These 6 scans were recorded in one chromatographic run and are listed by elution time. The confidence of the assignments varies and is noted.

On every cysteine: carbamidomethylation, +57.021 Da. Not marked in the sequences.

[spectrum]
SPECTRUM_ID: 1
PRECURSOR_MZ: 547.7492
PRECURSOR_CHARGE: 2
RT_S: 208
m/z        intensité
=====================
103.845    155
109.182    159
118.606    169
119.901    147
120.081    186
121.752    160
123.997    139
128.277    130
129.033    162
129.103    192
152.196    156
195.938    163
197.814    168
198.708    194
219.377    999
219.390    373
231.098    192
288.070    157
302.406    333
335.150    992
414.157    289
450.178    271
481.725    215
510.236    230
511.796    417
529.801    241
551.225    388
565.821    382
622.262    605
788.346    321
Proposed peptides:
1. ETK(+114.04)ATDCR (fairly high, 95%)
Fragment matches: y2 335.150, y3 450.178, y4 551.225, y5 622.262, b2 231.098

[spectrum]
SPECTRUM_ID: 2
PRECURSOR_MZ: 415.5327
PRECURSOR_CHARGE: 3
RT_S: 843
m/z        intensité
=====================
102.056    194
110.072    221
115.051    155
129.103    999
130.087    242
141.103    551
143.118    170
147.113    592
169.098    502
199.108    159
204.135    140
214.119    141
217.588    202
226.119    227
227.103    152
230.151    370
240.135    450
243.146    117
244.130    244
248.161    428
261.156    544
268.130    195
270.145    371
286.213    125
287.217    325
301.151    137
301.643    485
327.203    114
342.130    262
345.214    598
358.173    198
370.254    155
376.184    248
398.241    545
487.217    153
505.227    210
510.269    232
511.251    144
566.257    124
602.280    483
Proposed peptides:
1. EGVK(+114.04)DPEDNK (fairly high, 90%)
Fragment matches: y1 147.113, y2 261.156, y3 376.184, y4 505.227, y5 602.280, y5++ 301.643, y1-H2O 129.103, y1-NH3 130.087, y2-H2O 243.146, y2-NH3 244.130, y3-H2O 358.173, y4-H2O 487.217, b3-H2O 268.130, b4-H2O 510.269, b4-NH3 511.251, a1 102.056, internal DPE 342.130

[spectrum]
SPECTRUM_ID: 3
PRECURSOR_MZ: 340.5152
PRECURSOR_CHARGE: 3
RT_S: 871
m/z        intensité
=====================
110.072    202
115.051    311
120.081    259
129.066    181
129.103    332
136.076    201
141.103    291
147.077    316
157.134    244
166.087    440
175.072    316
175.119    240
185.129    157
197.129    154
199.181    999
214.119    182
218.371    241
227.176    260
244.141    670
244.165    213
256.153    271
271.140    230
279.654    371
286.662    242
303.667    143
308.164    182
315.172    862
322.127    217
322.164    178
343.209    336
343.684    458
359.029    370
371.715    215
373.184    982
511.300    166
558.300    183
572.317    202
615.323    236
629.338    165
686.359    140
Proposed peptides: none found

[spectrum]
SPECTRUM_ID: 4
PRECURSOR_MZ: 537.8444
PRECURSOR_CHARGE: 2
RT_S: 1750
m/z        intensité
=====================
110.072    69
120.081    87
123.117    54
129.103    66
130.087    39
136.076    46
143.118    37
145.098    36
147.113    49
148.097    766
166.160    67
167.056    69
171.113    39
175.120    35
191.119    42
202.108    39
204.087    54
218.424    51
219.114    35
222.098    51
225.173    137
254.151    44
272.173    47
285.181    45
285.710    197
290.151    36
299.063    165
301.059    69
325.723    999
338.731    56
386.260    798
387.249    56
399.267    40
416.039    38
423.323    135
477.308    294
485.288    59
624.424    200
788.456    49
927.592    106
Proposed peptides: no confident match

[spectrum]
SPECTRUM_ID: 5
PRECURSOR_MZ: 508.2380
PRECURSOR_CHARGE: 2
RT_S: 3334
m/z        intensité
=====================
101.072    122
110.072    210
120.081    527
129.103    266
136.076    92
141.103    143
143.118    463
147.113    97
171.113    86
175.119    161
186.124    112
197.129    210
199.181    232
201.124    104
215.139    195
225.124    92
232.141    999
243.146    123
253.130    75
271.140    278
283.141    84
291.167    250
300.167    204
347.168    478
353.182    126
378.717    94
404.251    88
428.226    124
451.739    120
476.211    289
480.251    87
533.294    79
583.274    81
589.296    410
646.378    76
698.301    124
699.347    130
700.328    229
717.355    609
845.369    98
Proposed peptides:
1. GLFDEYGSK (medium, 75%)
Fragment matches: y1 147.113, y3 291.167, y5 583.274, y6 698.301, y7 845.369, b2 171.113, y1-H2O 129.103, a2 143.118, F immonium 120.081, Y immonium 136.076

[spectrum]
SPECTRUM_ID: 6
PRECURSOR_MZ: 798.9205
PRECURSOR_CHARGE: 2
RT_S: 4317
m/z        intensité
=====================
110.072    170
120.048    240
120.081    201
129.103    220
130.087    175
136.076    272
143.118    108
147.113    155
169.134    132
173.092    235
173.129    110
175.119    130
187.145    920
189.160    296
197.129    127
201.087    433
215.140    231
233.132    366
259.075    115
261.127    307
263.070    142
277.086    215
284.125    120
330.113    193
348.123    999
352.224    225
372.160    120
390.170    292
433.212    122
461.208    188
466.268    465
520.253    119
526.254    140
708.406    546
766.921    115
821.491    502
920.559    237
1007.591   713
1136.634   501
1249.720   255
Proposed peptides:
1. AEM(+15.99)LESVIKNYKR (fairly high, 90%)
Fragment matches: y1 175.119, y3 466.268, y5 708.406, y6 821.491, y7 920.559, y8 1007.591, y9 1136.634, y10 1249.720, b2 201.087, b3 348.123, b4 461.208, b3-CH4SO 284.125, b3-H2O 330.113, a2 173.092, prec-CH4SO++ 766.921, internal M(+15.99)L-CO 233.132, internal EM(+15.99)-H2O 259.075, internal M(+15.99)L 261.127, internal EM(+15.99) 277.086, internal EM(+15.99)L-H2O 372.160, internal EM(+15.99)L 390.170, Y immonium 136.076

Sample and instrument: The sample was taken from Homo sapiens. Recorded for this sample: strain: U2OS; material: cells; treatment: MG132 (proteasome inhibitor); dose: 10 µM; time: 4 h; medium: DMEM with 10% fetal bovine serum; extract: diGly (K-ε-GG) antibody enrichment; fraction: pool P2. Digested with trypsin. Instrument = Q Exactive; fragmentation = HCD.